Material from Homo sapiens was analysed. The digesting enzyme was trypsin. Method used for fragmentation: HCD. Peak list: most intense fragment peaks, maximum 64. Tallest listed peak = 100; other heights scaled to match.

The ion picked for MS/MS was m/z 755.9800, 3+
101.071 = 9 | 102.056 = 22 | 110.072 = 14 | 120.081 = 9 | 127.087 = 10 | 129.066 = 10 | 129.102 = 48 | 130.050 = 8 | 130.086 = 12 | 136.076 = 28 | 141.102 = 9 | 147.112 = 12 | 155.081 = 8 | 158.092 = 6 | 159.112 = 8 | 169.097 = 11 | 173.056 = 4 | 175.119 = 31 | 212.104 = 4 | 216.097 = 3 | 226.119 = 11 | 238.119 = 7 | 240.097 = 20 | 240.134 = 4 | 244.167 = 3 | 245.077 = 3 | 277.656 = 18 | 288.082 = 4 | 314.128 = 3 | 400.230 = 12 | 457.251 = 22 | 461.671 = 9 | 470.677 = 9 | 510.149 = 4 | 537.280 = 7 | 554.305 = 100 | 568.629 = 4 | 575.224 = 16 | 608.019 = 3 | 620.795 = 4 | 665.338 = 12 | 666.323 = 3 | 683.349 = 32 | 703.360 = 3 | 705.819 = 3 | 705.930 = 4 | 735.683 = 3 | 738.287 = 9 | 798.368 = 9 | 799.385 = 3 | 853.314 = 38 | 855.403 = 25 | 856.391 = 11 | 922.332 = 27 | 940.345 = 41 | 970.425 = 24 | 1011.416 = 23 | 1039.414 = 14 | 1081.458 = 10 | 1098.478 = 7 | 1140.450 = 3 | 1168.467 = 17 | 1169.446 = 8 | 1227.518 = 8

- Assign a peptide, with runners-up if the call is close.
  (carb)-MREDYDSVEQDGDEPGPQR
Confidence in the match: 0.99

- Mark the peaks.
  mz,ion
101.071,Q immonium
102.056,E immonium
127.087,int PG-CO
136.076,Y immonium
155.081,int PG
158.092,y1-NH3
173.056,int DG
175.119,y1
226.119,int PQ
245.077,int ED
277.656,y5²⁺
288.082,int DGD
314.128,b2-NH3
400.230,y3
457.251,y4
461.671,b7-H2O²⁺
470.677,b7²⁺
537.280,y5-NH3
554.305,y5
575.224,b4
665.338,y6-H2O
666.323,y6-NH3
683.349,y6
738.287,b5
798.368,y7
853.314,b6
855.403,y8
922.332,b7-H2O
940.345,b7
970.425,y9
1011.416,a8
1039.414,b8
1081.458,y10-NH3
1098.478,y10
1168.467,b9
1227.518,y11

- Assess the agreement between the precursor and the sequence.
  The expected m/z is 755.9819, making the error -2.6 ppm.